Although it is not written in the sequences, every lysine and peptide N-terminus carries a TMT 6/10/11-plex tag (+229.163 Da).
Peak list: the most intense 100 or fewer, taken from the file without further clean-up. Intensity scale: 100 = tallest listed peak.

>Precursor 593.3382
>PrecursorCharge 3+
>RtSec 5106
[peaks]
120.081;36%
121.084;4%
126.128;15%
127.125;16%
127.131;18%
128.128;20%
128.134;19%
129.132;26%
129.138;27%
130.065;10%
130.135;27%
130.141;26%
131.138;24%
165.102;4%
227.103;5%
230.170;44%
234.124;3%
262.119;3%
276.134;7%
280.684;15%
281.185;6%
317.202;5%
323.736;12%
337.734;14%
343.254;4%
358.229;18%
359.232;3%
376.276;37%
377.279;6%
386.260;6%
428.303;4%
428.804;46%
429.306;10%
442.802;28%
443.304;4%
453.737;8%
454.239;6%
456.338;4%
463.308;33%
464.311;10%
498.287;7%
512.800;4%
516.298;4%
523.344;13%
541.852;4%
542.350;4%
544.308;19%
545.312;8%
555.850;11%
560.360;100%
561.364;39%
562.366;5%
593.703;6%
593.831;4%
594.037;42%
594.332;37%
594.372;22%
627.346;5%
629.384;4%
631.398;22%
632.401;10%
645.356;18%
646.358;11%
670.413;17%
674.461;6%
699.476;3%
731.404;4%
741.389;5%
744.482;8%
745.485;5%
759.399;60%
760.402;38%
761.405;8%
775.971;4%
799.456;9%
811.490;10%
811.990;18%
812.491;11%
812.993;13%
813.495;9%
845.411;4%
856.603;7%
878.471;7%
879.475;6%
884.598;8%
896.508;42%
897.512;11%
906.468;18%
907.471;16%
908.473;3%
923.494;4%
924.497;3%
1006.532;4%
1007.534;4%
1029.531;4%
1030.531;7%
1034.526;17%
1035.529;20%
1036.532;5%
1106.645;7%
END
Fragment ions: y1 +K = 376.276, y2 +S = 463.308, y3 +P = 560.360, y3++ = 280.684, y4 +A = 631.398, y5 +L = 744.482, b1 +Q = 358.229, b2 +W = 544.308, b3 +T = 645.356, b4 +N = 759.399, b5 +F = 906.468, b6 +Q = 1034.526, y3-H2O = 542.350, b3-H2O = 627.346, b4-H2O = 741.389, a4 = 731.404, a5 = 878.471, a6 = 1006.532, internal NF-CO = 234.124, internal NF = 262.119, internal FQ = 276.134, immonium F = 120.081, cleaved tag = 230.170, reporter ion = 126.128, reporter ion = 127.125, reporter ion = 127.131, reporter ion = 128.128, reporter ion = 128.134, reporter ion = 129.132, reporter ion = 129.138, reporter ion = 130.135, reporter ion = 130.141, reporter ion = 131.138, immonium F 13C = 121.084, y3++ 13C = 281.185, b1 13C = 359.232, y1 13C = 377.279, y2 13C = 464.311, b2 13C = 545.312, y3 13C = 561.364, y3 13C2 = 562.366, y4 13C = 632.401, b3 13C = 646.358, y5 13C = 745.485, b4 13C = 760.402, b4 13C2 = 761.405, a5 13C = 879.475, b5 13C = 907.471, b5 13C2 = 908.473, a6 13C = 1007.534, b6 13C = 1035.529, b6 13C2 = 1036.532
Best hit: QWTNFQLAPSK (0.99)
PTMs: only the fixed ones; Elemental formula: C77[13C]8H130N18[15N]2O21; Calculated mass: 1776.9928 Da; Intensity explained: 64%; Bonds covered: 10 of 10; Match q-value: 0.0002; Protein's organism: Drosophila melanogaster; Neutral mass: 1776.993 Da

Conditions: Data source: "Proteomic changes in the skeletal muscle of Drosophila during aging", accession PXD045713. The biological source of the sample is Drosophila melanogaster. Proteolytic enzyme: trypsin. Note that the data were acquired on Orbitrap Fusion with HCD fragmentation.